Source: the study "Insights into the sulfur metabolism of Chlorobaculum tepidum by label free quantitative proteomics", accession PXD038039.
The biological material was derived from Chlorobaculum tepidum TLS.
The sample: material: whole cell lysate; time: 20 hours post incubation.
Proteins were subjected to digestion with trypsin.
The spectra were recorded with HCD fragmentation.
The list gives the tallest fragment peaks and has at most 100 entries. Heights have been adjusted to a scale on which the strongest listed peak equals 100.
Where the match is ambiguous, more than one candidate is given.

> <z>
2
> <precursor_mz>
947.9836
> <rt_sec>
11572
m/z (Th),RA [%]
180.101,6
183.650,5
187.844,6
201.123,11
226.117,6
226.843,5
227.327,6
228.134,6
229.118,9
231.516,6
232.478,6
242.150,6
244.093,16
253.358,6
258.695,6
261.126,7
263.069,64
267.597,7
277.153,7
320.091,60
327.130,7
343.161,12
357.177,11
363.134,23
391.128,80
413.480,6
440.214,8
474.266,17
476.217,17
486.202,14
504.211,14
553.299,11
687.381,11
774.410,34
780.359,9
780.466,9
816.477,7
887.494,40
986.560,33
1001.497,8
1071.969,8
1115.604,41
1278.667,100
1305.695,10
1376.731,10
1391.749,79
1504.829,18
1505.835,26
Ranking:
1) M(+15.99)DGAIIYEVLSNVGLER, 99%
Chemical formula: C82H135N21O28S; Bond coverage: 11 of 16; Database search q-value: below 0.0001; Species: Chlorobaculum tepidum; Neutral mass: 1893.953 Da
Fragment annotation: 474.266 -> y4; 687.381 -> y6; 774.410 -> y7; 887.494 -> y8; 986.560 -> y9; 1115.604 -> y10; 1278.667 -> y11; 1391.749 -> y12; 1504.829 -> y13; 263.069 -> b2; 320.091 -> b3; 391.128 -> b4; 504.211 -> b5; 780.359 -> b7; 327.130 -> b4-CH4SO; 440.214 -> b5-CH4SO; 486.202 -> b5-H2O; 553.299 -> b6-CH4SO; 363.134 -> a4; 476.217 -> a5; 201.123 -> int LS; 229.118 -> int EV; 242.150 -> int GAI; 244.093 -> int DGA; 277.153 -> int IY; 357.177 -> int DGAI; 1505.835 -> y13 M+1